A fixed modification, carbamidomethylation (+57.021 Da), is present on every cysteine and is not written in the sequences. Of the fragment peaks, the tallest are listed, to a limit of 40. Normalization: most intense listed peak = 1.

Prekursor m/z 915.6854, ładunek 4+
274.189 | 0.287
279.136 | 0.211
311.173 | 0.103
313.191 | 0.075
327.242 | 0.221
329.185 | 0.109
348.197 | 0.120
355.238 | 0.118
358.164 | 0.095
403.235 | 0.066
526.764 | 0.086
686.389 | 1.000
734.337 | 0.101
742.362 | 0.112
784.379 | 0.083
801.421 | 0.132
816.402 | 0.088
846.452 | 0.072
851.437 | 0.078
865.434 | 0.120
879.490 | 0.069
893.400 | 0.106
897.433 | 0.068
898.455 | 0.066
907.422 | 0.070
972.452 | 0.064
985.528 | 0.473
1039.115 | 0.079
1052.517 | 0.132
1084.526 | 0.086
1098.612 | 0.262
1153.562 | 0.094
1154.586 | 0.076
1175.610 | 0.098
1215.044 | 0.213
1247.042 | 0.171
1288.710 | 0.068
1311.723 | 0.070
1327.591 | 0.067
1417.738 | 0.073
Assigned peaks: 274.189 [y2+], 403.235 [y3+], 686.389 [y6+], 801.421 [y7+], 1052.517 [y9+], 526.764 [y9++], 1153.562 [y10+], 1247.042 [y22++], 355.238 [b4+], 784.379 [y7-NH3+], 897.433 [y8-H2O+], 734.337 [y13-NH3++], 1215.044 [y22-CH4SO++], 327.242 [a4+], 311.173 [int IQS-H2O], 313.191 [int AIQ], 329.185 [int IQS], 348.197 [int SIF]
Candidates, best first:
  VAAIQSIFISHPTGEMM(ox)QAM(ox)AEMTHNDPSVEVR (20%)
  VAAIQSIFISHPTGEM(ox)MQAM(ox)AEMTHNDPSVEVR (20%)
  VAAIQSIFISHPTGEM(ox)M(ox)QAMAEMTHNDPSVEVR (15%)
  VAAIQSIFISHPTGEMMQAM(ox)AEM(ox)THNDPSVEVR (10%)
  anything else (35%)
Too few site-determining ions to place the modification firmly.
Precursor neutral mass: 3658.712 Da

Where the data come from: The material is from Bombyx mori. Sample details: material: whole animal; time: egg, freshly laid (white); stage: egg. The protein sample was treated with trypsin for digestion. Note that the data were acquired on Orbitrap Exploris 480 with HCD fragmentation.